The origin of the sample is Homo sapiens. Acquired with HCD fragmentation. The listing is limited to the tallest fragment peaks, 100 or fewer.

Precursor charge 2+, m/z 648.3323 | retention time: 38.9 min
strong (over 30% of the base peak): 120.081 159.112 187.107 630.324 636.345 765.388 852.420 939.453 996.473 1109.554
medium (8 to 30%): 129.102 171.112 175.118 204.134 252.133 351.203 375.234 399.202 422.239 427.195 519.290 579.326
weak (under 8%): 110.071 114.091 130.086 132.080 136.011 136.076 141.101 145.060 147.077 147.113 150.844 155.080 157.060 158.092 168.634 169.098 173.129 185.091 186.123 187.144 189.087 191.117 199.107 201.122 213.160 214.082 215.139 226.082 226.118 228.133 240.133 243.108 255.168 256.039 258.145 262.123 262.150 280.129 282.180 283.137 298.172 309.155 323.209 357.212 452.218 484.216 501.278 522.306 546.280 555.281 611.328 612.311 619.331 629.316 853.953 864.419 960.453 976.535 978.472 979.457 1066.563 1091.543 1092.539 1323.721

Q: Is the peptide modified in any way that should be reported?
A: None.

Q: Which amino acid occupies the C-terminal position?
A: Arginine, symbol R.

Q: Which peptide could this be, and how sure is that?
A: SVLGSSEGGFLSR - 99%

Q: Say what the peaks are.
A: immonium F at 120.081 | internal GS at 145.060 | y1-17 at 158.092 | a2 at 159.112 | b2-18 at 169.098 | internal LG at 171.112 | internal LS-28 at 173.129 | y1 at 175.118 | b2 at 187.107 | internal LS at 201.122 | internal VL at 213.160 | internal LGS-18 at 240.133 | internal LGS at 258.145 | y2 at 262.150 | b3-18 at 282.180 | b4 at 357.212 | y3 at 375.234 | y4 at 522.306 | y11-18^2 at 546.280 | y11^2 at 555.281 | y5 at 579.326 | y6 at 636.345 | y7 at 765.388 | y8 at 852.420 | y9 at 939.453 | y10 at 996.473 | y11-18 at 1091.543 | y11-17 at 1092.539 | y11 at 1109.554

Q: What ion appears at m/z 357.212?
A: For m/z 357.212, the assignment is b4: the first 4 residues (SVLG), charge 1+.

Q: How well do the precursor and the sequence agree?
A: Since the calculated m/z is 648.3331, the error works out to -1.3 ppm.